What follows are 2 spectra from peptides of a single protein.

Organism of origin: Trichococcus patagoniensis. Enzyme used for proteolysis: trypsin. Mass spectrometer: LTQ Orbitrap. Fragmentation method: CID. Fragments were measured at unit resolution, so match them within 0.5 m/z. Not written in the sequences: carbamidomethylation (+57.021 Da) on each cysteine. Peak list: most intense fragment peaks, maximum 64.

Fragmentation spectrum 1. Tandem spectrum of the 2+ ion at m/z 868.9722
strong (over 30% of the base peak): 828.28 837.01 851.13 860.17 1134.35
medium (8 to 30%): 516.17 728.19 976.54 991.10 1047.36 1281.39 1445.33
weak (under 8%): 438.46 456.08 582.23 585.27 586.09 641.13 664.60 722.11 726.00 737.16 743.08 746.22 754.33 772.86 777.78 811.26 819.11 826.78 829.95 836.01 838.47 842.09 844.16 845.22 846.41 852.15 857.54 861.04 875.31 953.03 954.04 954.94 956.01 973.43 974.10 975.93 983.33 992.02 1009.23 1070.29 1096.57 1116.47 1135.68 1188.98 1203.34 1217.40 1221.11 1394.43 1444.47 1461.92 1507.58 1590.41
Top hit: QTLLFSATM[Oxidation]PDQIKK (firm)
Annotated peaks: 516.17 y4, 728.19 y6, 875.31 y7, 976.54 y8, 1047.36 y9, 1134.35 y10, 1281.39 y11, 641.13 y11^2, 1394.43 y12, 1507.58 y13, 754.33 y13^2, 456.08 b4, 1009.23 b9, 585.27 b5-18, 844.16 b8-18, 1203.34 b11-18, 1444.47 b13-18, 860.17 prec-18^2

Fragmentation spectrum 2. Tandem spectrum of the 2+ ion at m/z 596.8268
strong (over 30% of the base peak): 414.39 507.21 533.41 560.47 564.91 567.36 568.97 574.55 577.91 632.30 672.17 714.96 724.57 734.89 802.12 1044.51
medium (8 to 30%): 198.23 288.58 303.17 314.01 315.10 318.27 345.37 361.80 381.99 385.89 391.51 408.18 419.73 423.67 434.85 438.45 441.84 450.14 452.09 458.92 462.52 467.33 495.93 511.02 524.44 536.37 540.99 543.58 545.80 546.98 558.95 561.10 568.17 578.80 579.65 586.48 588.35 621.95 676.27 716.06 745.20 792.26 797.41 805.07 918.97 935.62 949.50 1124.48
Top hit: TAAFGLPM[Oxidation]LQK (firm)
Annotated peaks: 632.30 y5, 745.20 y6, 802.12 y7, 949.50 y8, 561.10 b6

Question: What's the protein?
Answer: DEAD-box ATP-dependent RNA helicase CshA (cshA, A0A2T5IF61).

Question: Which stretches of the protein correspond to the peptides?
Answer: TAAFGLPMLQK (52-62), QTLLFSATMPDQIKK (176-190).

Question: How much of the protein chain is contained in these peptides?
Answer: Of 524 residues, they cover 26 (5%).